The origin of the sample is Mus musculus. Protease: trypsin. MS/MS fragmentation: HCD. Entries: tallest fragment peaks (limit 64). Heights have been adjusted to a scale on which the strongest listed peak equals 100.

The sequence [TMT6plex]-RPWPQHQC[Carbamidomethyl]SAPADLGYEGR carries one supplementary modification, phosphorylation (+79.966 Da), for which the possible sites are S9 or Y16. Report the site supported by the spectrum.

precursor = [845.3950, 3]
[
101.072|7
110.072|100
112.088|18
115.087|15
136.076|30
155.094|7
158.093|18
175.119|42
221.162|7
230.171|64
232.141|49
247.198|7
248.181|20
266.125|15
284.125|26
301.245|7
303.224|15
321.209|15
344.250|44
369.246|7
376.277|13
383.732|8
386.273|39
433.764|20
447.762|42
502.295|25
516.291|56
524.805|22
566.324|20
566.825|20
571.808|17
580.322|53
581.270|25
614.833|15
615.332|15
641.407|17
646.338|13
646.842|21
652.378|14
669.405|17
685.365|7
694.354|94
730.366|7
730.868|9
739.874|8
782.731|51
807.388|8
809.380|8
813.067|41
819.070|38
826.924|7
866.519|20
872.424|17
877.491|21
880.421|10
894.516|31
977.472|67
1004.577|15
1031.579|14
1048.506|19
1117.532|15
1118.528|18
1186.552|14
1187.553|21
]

The site is S9: [TMT6plex]-RPWPQHQC[Carbamidomethyl]S[Phospho]APADLGYEGR. y5 at 581.270, y6 at 694.354 and y9 at 977.472: consistent with S9, not with Y16.

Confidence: 99%
Labelled peaks:
y1	175.119
y2	232.141
y5	581.270
y6	694.354
y7	809.380
y8	880.421
y9	977.472
y10	1048.506
b1	386.273
b3	669.405
b4(2+)	383.732
b5	894.516
b5(2+)	447.762
b6	1031.579
b6(2+)	516.291
b7(2+)	580.322
y1-17	158.093
y11-98	1117.532
b3-17	652.378
b5-17	877.491
b7-17(2+)	571.808
b10-98(2+)	730.366
a3	641.407
a5	866.519
int. QH	266.125
int. PAD	284.125
imm. Q	101.072
imm. H	110.072
imm. R-17	112.088
imm. Y	136.076
tag ion	230.171
b10-98(2+) iso1	730.868
y11-98 iso1	1118.528